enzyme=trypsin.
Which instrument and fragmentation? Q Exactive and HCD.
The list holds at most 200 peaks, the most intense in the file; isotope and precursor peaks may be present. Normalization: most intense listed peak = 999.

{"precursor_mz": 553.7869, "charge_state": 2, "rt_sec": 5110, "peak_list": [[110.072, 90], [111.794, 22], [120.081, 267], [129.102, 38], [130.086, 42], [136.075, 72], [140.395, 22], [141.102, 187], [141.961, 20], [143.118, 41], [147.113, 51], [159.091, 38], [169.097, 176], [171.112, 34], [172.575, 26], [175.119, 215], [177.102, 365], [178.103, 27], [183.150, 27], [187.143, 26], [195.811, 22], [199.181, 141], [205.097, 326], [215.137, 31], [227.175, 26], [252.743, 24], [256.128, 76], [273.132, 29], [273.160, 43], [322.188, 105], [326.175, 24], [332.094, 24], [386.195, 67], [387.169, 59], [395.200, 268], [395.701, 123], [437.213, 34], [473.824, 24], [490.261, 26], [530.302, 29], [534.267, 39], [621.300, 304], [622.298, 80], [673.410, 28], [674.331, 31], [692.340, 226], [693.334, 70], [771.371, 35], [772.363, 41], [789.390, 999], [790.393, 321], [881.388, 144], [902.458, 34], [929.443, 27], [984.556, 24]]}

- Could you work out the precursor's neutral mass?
  Using (m/z − 1.00728) × 2, the mass is 1105.559 Da.

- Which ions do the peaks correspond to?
  120.08 imm. F; 141.10 int(PA-CO); 169.10 int(PA); 175.12 y1; 177.10 a2; 178.10 a2+i; 205.10 b2; 256.13 int(PAS); 386.20 y7-H2O²⁺; 387.17 int(PASM); 395.20 y7²⁺; 395.70 y7²⁺+i; 534.27 y4; 621.30 y5; 622.30 y5+i; 674.33 y6-H2O; 692.34 y6; 772.36 y7-NH3; 789.39 y7; 790.39 y7+i

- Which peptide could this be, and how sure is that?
  GFIPASMVER
Chance of being right: 99%